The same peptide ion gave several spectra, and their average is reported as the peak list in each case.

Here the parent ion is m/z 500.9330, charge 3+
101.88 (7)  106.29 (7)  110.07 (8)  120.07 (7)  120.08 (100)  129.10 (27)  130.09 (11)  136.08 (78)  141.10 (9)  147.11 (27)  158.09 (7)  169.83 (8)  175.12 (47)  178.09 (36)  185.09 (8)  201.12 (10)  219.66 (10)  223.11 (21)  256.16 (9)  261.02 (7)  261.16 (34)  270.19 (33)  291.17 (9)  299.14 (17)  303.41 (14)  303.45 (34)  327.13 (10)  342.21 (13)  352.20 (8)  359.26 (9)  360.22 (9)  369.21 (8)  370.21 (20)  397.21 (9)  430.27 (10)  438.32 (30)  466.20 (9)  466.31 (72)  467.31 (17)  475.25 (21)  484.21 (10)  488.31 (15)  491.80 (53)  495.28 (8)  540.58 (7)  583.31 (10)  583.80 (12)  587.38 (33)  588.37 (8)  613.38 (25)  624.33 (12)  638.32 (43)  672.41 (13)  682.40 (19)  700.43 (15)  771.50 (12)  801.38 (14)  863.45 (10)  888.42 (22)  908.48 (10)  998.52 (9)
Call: RIPVFSYYN[Deamidated]VNK, probability 0.98
Mods: deamidation on N9; Bonds covered: 9 of 11; Protein match: Colicin I receptor (cirA, P17315); Species: Escherichia coli; Order not shown by the fragments: R1-I2, P3-V4
What each peak is: 120.08 = F immonium, 129.10 = y1-H2O, 130.09 = y1-NH3, 136.08 = Y immonium, 147.11 = y1, 175.12 = b3-H2O++, 261.16 = y2, 270.19 = b2, 299.14 = int. YY-CO, 327.13 = int. YY, 342.21 = y3-H2O, 360.22 = y3, 438.32 = a4, 466.31 = b4, 467.31 = b4 13C, 475.25 = y4, 613.38 = b5, 638.32 = y5, 672.41 = a6, 682.40 = b6-H2O, 700.43 = b6, 801.38 = y6, 888.42 = y7

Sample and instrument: The sample comes from Escherichia coli. The technique used to fragment the peptides was HCD.